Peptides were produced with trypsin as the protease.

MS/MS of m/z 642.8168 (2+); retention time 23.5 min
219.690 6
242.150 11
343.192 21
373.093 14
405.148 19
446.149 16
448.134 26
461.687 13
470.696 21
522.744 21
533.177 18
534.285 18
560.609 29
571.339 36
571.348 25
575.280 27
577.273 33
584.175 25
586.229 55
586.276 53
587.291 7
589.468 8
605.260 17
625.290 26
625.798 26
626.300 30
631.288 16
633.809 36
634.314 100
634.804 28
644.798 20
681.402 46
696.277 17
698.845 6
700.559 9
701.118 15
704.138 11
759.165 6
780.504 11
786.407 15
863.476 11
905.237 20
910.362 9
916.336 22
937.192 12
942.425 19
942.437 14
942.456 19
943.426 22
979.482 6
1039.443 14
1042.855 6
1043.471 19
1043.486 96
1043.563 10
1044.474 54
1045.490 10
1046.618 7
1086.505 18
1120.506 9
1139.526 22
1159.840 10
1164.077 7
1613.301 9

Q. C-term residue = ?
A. That is lysine (K).

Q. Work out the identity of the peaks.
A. y5 = 571.348; y7 +Y(ph)Q = 942.437; y8 +T = 1043.486; y9(2+) +Q = 586.276; b2 +LQ = 242.150; b4 +TY(ph) = 586.229; b8 = 1039.443; y6-H2O = 681.402; y9-H2O(2+) = 577.273; b5-H2O = 696.277; b9-H2O = 1120.506; p-H2O(2+) = 633.809; p-NH3(2+) = 634.314

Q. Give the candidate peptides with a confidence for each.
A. LQTY(ph)QPEVVK
Match confidence: confident, 99%

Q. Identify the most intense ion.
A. The ion observed at m/z 634.314 is p-NH3(2+). It represents the whole peptide after loss of ammonia.

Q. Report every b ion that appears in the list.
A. b2, b4 and b8.

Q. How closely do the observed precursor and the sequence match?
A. Compared with the calculated m/z (642.8154), the error amounts to +2.2 ppm.

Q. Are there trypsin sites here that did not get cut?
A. No site was missed.